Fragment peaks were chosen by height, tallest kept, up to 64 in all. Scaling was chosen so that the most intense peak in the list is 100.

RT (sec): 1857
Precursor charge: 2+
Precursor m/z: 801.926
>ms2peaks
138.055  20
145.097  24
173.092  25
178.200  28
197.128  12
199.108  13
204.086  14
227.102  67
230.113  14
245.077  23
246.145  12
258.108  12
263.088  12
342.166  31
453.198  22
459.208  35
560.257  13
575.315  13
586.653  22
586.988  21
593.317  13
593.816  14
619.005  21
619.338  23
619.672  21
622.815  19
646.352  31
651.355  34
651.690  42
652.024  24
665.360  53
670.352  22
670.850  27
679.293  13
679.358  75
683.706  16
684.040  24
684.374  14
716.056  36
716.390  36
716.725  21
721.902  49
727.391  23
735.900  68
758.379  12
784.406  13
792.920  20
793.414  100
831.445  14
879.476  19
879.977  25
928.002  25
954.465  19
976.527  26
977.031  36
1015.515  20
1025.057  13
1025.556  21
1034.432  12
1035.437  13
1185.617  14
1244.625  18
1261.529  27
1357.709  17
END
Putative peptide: TASDNLRKETQLIN 0.90
Modified residues: none; Chemical formula: C66H115N21O25; Bonds covered: 6 of 13; Species: Physcomitrium patens
Peak assignments:
- 145.097: a2
- 173.092: b2
- 246.145: y2
- 622.815: b11^2
- 670.352: b12-18^2
- 670.850: b12-17^2
- 679.358: b12^2
- 727.391: b13-17^2
- 735.900: b13^2
- 758.379: b7
- 792.920: precursor-18^2
- 793.414: precursor-17^2
- 1015.515: b9
- 1244.625: b11
- 1357.709: b12

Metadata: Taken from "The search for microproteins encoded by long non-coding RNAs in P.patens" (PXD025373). The sample comes from Physcomitrium patens. Conditions of this sample: material: gametophore; extract: endogenous peptides. Data were acquired on peptides that had not been treated with a protease. The instrument was Q Exactive HF, and the fragmentation method was HCD.